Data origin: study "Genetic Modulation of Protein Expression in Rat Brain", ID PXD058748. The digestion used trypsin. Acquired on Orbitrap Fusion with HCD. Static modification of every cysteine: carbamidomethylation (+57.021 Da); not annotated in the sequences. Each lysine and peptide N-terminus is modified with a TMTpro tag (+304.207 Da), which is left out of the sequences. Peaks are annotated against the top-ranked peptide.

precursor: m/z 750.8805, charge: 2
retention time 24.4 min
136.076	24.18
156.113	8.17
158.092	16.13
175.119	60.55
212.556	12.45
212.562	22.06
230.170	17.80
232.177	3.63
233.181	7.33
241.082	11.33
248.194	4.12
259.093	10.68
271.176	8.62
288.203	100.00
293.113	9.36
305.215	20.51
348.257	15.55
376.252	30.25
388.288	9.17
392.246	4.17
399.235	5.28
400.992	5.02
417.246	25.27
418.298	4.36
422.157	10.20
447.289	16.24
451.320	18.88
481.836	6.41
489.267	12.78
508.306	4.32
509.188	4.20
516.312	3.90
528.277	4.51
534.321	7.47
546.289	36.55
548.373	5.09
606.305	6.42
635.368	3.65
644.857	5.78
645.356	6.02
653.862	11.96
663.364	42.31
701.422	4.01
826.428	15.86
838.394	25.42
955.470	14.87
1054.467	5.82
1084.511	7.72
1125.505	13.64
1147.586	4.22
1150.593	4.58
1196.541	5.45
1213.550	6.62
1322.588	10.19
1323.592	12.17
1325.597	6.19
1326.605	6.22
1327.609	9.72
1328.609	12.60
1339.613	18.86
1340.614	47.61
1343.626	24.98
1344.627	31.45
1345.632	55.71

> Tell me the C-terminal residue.
That is arginine (R).

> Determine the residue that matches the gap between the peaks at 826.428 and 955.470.
gap=129.042; residue=glutamate (E); residue mass=129.043

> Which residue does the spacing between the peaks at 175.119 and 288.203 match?
With a residue mass of 113.084, leucine or isoleucine (L/I) matches the gap of 113.084.

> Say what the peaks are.
175.119: y(1) +R
288.203: y(2) +I
417.246: y(3) +E
546.289: y(4) +E
838.394: y(6) +YE
1054.467: y(8) +SE
1125.505: y(9) +A
376.252: b(1) +A
447.289: b(2) +A
534.321: b(3) +S
663.364: b(4) +E
826.428: b(5) +Y
955.470: b(6) +E
1084.511: b(7) +E
1213.550: b(8) +E
158.092: y(1)-NH3
271.176: y(2)-NH3
399.235: y(3)-H2O
528.277: y(4)-H2O
516.312: b(3)-H2O
645.356: b(4)-H2O
348.257: a(1)
635.368: a(4)
241.082: EE-H2O internal
259.093: EE internal
293.113: EY internal
422.157: EYE internal
509.188: SEYE internal
136.076: imm. Y
305.215: whole tag

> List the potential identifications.
* AASEYEEEIR (very strong)